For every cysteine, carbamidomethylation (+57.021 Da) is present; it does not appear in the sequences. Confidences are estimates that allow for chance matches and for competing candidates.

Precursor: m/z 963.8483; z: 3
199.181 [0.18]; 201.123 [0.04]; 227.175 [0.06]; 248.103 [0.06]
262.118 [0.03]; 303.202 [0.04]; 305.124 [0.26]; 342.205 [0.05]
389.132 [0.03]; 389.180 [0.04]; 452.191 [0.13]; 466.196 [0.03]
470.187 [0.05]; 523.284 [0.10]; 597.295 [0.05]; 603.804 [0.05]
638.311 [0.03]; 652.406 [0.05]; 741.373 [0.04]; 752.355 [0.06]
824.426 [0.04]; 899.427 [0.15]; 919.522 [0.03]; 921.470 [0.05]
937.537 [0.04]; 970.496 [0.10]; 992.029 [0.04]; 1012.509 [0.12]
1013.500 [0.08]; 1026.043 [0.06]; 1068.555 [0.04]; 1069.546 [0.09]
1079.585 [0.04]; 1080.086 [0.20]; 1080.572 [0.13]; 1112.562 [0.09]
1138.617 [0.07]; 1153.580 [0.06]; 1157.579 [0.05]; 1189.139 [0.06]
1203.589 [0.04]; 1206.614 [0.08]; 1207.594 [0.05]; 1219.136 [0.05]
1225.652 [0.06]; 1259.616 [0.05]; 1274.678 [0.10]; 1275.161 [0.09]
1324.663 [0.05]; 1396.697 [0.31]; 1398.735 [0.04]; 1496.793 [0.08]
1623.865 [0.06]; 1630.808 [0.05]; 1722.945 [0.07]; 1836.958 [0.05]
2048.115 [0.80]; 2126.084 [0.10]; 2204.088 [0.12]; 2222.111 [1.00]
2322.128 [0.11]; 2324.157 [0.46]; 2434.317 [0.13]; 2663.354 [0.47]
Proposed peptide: ILDN[+0.9840]GTVQPLDVKVGDIVIFNDGYGVK
Match confidence: 50%
Next best: ILDNGTVQ[+0.9840]PLDVKVGDIVIFNDGYGVK - 40%
Organism: Salmonella typhimurium
Peak annotations (first sequence):
* 199.181 = a2
* 201.123 = int(TV)
* 227.175 = b2
* 262.118 = int(FN)
* 303.202 = y3
* 342.205 = b3
* 389.132 = int(DN[+0.9840]GT)
* 523.284 = y5
* 597.295 = b6-H2O
* 638.311 = y6
* 652.406 = int(PLDVKV)
* 752.355 = y7
* 824.426 = b8-H2O
* 899.427 = y8
* 921.470 = b9-H2O
* 1012.509 = y9
* 1079.585 = y20-H2O²⁺
* 1080.086 = y20-NH3²⁺
* 1274.678 = y24²⁺
* 1396.697 = y13
* 1623.865 = y15
* 1722.945 = y16
* 2048.115 = y19
* 2663.354 = y25

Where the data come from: Source species: Salmonella enterica subsp. enterica serovar Typhimurium str. 14028S. The study examines how Salmonella Typhimurium adapts its proteome to growth outside the host, combining nutrient-rich (LB) or minimal (PCN) medium with growth temperatures from 8 °C to 37 °C. Whole-cell lysates of wild-type cultures at late-log phase were analysed by label-free quantification, with three biological replicates per condition. Each lower temperature was compared with 37 °C in the same medium. Recorded for this sample: strain: 14028s (NCTC 12023); genotype: wild type; material: whole cell lysate; treatment: growth temperature 20 °C; medium: LB medium. Proteolytic enzyme: trypsin. Run on Q Exactive.